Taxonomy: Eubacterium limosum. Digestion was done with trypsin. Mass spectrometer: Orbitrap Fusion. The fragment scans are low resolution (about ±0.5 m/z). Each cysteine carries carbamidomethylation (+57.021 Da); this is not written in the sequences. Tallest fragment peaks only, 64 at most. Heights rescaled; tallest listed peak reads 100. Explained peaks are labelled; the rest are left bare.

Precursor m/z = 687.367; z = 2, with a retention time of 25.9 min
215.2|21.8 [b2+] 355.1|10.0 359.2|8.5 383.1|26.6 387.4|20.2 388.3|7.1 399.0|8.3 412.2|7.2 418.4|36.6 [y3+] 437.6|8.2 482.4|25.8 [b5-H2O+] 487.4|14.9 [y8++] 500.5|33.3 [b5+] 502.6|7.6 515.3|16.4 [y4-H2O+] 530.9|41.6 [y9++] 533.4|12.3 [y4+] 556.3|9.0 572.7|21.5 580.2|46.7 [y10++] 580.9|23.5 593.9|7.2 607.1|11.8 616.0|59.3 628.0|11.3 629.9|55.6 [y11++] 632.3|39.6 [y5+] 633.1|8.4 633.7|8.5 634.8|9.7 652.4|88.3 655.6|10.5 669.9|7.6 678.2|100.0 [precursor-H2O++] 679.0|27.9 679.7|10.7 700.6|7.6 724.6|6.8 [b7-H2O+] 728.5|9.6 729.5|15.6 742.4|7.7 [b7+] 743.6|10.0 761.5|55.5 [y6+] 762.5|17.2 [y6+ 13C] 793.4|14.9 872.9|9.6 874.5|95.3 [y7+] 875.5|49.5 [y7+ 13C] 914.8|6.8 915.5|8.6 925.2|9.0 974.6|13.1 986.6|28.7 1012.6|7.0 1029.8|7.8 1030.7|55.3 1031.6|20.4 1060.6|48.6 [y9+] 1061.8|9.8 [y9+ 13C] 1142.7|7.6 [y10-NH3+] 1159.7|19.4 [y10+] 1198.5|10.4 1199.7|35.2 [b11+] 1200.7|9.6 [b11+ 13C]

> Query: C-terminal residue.
That is arginine (R).

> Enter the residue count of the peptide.
The peptide is 12 residues long.

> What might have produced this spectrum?
  DVVSVIEVDKDR - 99%